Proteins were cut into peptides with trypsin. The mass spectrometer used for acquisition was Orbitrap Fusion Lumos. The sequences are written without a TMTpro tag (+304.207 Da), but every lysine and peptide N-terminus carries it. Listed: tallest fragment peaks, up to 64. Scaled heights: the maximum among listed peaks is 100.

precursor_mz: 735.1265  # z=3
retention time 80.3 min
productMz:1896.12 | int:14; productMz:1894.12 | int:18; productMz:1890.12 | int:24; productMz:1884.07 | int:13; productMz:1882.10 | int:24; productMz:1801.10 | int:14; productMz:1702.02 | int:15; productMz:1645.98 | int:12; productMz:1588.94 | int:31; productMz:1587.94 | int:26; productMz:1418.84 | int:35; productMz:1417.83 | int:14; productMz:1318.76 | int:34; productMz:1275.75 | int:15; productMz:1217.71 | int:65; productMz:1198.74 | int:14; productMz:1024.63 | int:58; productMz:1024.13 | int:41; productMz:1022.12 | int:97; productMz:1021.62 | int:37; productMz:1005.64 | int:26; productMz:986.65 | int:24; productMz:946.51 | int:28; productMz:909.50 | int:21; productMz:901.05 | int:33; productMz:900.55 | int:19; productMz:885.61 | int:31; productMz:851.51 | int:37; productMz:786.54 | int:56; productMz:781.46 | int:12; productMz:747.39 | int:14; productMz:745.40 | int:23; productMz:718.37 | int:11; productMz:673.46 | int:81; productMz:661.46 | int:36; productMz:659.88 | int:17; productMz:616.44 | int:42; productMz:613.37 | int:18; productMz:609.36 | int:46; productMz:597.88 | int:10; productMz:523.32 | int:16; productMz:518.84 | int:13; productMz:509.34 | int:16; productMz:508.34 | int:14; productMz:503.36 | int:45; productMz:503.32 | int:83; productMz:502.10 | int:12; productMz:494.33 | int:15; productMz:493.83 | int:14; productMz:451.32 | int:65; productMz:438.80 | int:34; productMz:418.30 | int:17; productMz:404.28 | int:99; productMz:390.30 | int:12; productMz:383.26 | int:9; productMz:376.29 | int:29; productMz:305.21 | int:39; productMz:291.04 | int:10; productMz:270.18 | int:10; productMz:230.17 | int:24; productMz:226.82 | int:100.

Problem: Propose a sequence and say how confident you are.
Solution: VVLGLVTPDEGVIKR
P(correct): 0.99
Other possibilities: none in contention

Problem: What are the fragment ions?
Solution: 404.28 b1; 503.32 y6++; 673.46 b4; 1217.71 y8; 786.54 b5; 609.36 y8++; 503.36 b2; 616.44 b3; 305.21 tag ion; 1318.76 y9; 438.80 y5++; 901.05 y14++ 13C; 885.61 b6; 1588.94 y12 13C; 376.29 a1; 1587.94 y12; 1005.64 y6; 986.65 b7; 900.55 y14++; 659.88 y9++; 1417.83 y10; 1198.74 b9; 270.18 int. VLG; 383.26 int. VLGL